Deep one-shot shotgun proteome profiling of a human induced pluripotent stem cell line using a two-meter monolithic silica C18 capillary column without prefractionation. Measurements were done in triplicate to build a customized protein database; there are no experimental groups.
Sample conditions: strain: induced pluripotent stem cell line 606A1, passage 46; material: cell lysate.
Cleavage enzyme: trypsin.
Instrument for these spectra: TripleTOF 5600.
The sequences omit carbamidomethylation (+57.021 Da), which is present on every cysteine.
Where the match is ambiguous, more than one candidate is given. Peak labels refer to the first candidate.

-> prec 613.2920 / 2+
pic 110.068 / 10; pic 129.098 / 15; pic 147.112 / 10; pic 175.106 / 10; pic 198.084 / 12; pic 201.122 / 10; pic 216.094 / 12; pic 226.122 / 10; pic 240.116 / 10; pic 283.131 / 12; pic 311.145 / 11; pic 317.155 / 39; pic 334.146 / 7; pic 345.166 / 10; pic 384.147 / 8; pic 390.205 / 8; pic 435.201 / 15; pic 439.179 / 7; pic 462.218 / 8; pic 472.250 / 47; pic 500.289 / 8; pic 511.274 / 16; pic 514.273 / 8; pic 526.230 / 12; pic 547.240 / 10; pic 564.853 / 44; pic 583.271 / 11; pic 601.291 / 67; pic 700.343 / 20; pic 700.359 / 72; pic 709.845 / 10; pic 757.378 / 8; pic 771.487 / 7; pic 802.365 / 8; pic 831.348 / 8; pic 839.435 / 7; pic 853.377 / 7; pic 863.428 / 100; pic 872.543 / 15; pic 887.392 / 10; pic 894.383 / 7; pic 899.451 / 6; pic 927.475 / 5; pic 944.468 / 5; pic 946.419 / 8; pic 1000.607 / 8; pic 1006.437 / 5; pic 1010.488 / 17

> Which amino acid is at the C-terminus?
Arginine [R].

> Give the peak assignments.
y4+ = 472.250, y5+ +E = 601.291, y6+ +V = 700.359, y7+ +Y = 863.428, y8+ +F = 1010.488, b3+ +GGT = 216.094, b5+ +FY = 526.230, b3-H2O+ = 198.084

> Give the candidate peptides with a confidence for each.
* GGTFYVEPAER: 99%

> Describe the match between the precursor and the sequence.
The theoretical m/z is 613.2960, which gives an error of -6.6 ppm.

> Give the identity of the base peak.
m/z: 863.428 | Ion: y7+ | Description: the last 7 residues (YVEPAER), charge 1+

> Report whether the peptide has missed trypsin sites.
No missed cleavages.

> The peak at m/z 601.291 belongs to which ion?
The peak at m/z 601.291 is the ion y5+, which here means the last 5 residues (EPAER), charge 1+.